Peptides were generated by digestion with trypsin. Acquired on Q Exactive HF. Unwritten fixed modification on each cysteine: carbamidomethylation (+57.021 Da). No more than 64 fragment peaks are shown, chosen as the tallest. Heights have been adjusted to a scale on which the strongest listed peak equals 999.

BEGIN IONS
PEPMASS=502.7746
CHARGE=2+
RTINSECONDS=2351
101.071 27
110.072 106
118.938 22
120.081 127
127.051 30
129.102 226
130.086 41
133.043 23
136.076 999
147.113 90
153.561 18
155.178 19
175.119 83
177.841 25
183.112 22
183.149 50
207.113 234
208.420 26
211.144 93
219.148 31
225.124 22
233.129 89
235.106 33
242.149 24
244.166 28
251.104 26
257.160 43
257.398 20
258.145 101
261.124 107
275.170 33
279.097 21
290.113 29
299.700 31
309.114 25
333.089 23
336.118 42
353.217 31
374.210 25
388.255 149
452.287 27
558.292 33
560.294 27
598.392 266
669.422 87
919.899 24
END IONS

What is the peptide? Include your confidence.
GDYAPILQK
Conf.: 99%

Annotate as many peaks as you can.
immonium Q at 101.071, y1-H2O+ at 129.102, y1-NH3+ at 130.086, immonium Y at 136.076, y1+ at 147.113, PI-CO internal at 183.149, YA-CO internal at 207.113, PI internal at 211.144, YA internal at 235.106, LQ internal at 242.149, DY-CO internal at 251.104, y2-H2O+ at 257.160, y2-NH3+ at 258.145, y2+ at 275.170, DY internal at 279.097, y5++ at 299.700, b3+ at 336.118, y3+ at 388.255, PILQ internal at 452.287, y5+ at 598.392, y6+ at 669.422

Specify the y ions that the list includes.
y1, y2, y3, y5 and y6.

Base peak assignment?
That's immonium Y at m/z 136.076, in other words the immonium ion of tyrosine.

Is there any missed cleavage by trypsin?
Zero.

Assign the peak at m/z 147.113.
That peak, m/z 147.113, is y1+: the last residue (K), charge 1+.